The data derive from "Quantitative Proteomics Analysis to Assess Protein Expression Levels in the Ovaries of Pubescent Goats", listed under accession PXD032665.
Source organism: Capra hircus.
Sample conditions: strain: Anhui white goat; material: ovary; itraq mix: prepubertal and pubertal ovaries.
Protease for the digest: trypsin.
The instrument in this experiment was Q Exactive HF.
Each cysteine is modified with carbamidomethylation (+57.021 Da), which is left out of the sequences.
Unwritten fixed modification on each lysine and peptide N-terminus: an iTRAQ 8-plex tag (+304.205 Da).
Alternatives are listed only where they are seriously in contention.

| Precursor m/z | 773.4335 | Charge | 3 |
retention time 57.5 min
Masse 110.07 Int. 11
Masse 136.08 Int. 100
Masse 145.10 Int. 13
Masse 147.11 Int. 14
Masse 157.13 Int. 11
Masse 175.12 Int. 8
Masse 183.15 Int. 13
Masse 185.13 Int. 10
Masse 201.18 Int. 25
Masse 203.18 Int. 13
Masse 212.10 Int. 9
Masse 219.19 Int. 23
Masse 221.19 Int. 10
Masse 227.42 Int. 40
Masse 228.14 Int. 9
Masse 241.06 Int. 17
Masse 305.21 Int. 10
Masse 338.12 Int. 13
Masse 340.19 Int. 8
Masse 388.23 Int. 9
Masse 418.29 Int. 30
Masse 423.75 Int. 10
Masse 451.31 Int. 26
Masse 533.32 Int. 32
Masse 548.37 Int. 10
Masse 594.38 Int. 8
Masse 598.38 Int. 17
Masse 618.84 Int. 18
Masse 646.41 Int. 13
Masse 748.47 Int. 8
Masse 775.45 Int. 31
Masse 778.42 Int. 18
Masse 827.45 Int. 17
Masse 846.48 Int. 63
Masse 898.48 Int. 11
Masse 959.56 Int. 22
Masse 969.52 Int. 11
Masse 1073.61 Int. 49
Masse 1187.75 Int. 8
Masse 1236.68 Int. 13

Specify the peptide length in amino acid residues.
The peptide has 16 residues.

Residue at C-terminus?
Lysine, i.e. K.

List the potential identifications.
LN(+0.98)LEAINYLAAGGDFK, 0.99

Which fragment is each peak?
- Y immonium, 136.08
- int AI-CO, 157.13
- int AI, 185.13
- cleaved tag, 305.21
- b(1), 418.29
- y(1), 451.31
- b(2), 533.32
- y(2), 598.38
- b(3), 646.41
- b(4), 775.45
- y(5), 827.45
- b(5), 846.48
- y(6), 898.48
- b(6), 959.56
- y(7), 969.52
- b(7), 1073.61
- b(8), 1236.68

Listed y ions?
y1, y2, y5, y6 and y7.

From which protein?
Galectin (A0A8C2Y3U7), residues 216 to 231 (not unique: other genes encoding it, 2).